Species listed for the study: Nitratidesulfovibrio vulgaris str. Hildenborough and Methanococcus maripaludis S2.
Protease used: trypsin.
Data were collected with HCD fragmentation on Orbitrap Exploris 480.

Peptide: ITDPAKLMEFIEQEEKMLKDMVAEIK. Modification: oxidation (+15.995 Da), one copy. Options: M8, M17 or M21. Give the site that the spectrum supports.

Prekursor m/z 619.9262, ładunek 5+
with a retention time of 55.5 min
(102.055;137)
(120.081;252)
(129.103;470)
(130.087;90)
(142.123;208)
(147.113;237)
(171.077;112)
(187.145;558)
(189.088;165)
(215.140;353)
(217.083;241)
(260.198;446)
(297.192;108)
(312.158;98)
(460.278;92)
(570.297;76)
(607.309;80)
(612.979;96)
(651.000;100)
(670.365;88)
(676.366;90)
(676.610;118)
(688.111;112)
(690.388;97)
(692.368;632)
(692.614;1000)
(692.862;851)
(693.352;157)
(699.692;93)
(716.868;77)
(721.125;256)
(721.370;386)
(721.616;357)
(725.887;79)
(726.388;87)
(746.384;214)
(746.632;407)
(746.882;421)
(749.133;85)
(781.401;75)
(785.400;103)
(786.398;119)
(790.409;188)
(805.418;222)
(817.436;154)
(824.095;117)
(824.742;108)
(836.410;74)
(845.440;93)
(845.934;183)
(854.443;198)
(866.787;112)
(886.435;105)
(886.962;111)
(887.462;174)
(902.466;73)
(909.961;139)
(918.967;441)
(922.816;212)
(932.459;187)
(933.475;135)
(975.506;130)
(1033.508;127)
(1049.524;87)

The modification is placed on M17, which gives ITDPAKLMEFIEQEEKM[Oxidation]LKDMVAEIK. The modification must be on M17, not on M21, to fit y6 at 690.388 and y7 at 805.418. Take y13++ at 790.409, y14++ at 854.443 and y15++ at 918.967: this evidence fits M17 and not M8.

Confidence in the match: very high, 98%
Annotation: 147.113 = y1, 260.198 = y2, 460.278 = y4, 690.388 = y6, 805.418 = y7, 725.887 = y12++, 790.409 = y13++, 854.443 = y14++, 918.967 = y15++, 612.979 = y15+++, 975.506 = y16++, 699.692 = y17+++, 786.398 = y19+++, 824.095 = y20+++, 866.787 = y21+++, 922.816 = y23+++, 215.140 = b2, 129.103 = y1-H2O, 130.087 = y1-NH3, 781.401 = y13-H2O++, 845.440 = y14-H2O++, 845.934 = y14-NH3++, 886.962 = y15-CH4SO++, 909.961 = y15-H2O++, 312.158 = b3-H2O, 187.145 = a2, 297.192 = internal-PAK, 670.365 = internal-PAKLME, 102.055 = E immonium, 120.081 = F immonium, 726.388 = y12++ M+1, 887.462 = y15-CH4SO++ M+1